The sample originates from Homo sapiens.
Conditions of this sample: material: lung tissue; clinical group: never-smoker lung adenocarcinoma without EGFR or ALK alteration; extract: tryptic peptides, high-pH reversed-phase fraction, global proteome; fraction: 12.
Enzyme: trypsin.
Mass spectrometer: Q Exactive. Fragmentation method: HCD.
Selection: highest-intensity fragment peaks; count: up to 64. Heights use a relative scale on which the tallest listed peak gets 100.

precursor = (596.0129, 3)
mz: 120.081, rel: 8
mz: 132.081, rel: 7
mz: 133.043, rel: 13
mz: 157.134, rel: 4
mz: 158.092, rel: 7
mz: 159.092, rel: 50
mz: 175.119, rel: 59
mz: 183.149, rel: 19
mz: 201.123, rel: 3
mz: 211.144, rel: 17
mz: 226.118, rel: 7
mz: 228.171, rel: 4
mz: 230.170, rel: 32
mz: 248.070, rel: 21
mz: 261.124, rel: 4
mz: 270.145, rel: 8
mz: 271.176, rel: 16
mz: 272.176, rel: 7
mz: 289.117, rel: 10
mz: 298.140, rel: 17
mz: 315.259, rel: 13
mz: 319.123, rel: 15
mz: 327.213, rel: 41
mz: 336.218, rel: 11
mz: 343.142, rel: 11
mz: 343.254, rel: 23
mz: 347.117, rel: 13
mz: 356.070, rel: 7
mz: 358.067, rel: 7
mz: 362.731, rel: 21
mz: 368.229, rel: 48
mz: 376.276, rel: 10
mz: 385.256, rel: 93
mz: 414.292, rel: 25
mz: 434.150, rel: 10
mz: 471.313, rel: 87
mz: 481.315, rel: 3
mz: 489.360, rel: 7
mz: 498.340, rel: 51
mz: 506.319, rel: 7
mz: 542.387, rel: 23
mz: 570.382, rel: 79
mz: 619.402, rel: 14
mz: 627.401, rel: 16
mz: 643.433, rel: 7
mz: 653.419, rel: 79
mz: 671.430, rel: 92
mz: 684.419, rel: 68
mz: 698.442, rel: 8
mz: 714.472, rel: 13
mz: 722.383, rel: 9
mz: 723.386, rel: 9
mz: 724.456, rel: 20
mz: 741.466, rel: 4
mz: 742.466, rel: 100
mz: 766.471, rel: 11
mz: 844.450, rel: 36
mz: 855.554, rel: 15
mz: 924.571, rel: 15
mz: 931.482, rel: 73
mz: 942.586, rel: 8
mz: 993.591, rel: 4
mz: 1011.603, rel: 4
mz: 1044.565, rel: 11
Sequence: (tmt)-LAGVTALSC(cam)WLPLR
Confidence: secure, 99%
Competing matches: nothing close
PTMs: a TMT 6/10/11-plex tag on the N-terminus and carbamidomethylation on C9 | Elemental formula: C79[13C]4H137N20[15N]O20S | Precursor error: -0.3 ppm | Cleavages seen: 12 of 13 | Organism: Homo sapiens | Observed mass: 1785.017 Da
Peak annotations:
  133.043 C(cam) immonium
  158.092 y1-NH3
  159.092 W immonium
  175.119 y1
  183.149 int. LP-CO
  201.123 int. VT
  211.144 int. LP
  230.170 cleaved tag
  248.070 int. SC(cam)
  271.176 y2-NH3
  315.259 a1
  319.123 int. C(cam)W-CO
  343.254 b1
  347.117 int. C(cam)W
  368.229 y3-NH3
  385.256 y3
  414.292 b2
  434.150 int. SC(cam)W
  471.313 b3
  481.315 y4-NH3
  498.340 y4
  542.387 a4
  570.382 b4
  643.433 a5
  653.419 b5-H2O
  671.430 b5
  684.419 y5
  714.472 a6
  724.456 b6-H2O
  742.466 b6
  844.450 y6
  855.554 b7
  924.571 b8-H2O
  931.482 y7
  942.586 b8
  1044.565 y8